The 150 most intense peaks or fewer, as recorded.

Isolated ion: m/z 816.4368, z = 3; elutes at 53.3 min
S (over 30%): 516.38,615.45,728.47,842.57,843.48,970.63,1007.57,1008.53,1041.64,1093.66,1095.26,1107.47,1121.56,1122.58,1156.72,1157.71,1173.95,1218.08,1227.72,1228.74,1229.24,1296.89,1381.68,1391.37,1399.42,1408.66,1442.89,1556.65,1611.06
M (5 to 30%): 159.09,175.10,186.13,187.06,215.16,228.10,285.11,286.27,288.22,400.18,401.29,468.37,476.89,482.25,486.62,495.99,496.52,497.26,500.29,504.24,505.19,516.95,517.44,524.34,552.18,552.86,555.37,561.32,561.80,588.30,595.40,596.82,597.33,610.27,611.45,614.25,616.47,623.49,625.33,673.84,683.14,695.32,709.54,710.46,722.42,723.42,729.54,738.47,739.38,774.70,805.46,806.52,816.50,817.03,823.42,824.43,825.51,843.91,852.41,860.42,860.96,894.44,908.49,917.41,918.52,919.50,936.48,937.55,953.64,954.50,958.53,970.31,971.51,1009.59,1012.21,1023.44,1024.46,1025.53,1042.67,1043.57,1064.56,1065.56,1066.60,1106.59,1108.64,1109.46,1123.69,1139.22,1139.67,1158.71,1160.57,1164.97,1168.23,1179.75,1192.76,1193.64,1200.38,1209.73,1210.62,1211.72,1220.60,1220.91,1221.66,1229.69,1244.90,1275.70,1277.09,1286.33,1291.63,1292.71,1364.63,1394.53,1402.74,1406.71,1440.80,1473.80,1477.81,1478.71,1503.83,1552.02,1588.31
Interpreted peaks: 175.10 y1 +R, 288.22 y2 +L, 401.29 y3 +I, 516.38 y4 +D, 615.45 y5 +V, 728.47 y6 +I, 842.57 y7 +N, 970.63 y8 +Q, 1041.64 y9 +A, 1156.72 y10 +D, 1227.72 y11 +A, 1440.80 y14 +GGV, 722.42 b7, 823.42 b8 +T, 936.48 b9 +L, 1007.57 b10 +A, 1064.56 b11 +G, 1121.56 b12 +G, 561.32 b12^2+, 1220.60 b13 +V, 1291.63 b14 +A, 1406.71 b15 +D, 1477.81 b16 +A, 860.42 b18^2+ +QN, 953.64 y8-NH3, 1139.67 y10-NH3, 1209.73 y11-H2O, 805.46 b8-H2O, 918.52 b9-H2O, 616.47 y5 isotope, 729.54 y6 isotope, 806.52 b8-H2O isotope, 824.43 b8 isotope, 843.48 y7 isotope, 919.50 b9-H2O isotope, 937.55 b9 isotope, 971.51 y8 isotope, 1008.53 b10 isotope, 1042.67 y9 isotope, 1065.56 b11 isotope, 1122.58 b12 isotope, 1157.71 y10 isotope, 1210.62 y11-H2O isotope, 1228.74 y11 isotope, 1292.71 b14 isotope, 1478.71 b16 isotope
Peptide call: IDDHAGLTLAGGVADAQNIVDILR, 99%
Mods: none; Molecular formula: C105H175N31O36; Theoretical neutral mass: 2446.2816 Da; Precursor mass error: +2.8 ppm; Share of listed intensity explained: 44%; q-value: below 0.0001; From protein: Proteasome subunit beta 2 (psmB2, A9A2U7); Observed mass: 2446.289 Da; Residues the ladder does not order: I1-L7

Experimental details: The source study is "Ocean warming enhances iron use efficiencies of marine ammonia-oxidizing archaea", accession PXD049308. Sample origin: Nitrosopumilus maritimus SCM1. Sample conditions: strain: SCM1; material: whole cells; medium: trace metal clean medium with 1 mM ammonia. Enzyme: trypsin. These spectra were measured on Orbitrap Fusion. Expect fragment mass errors of up to 0.5 m/z.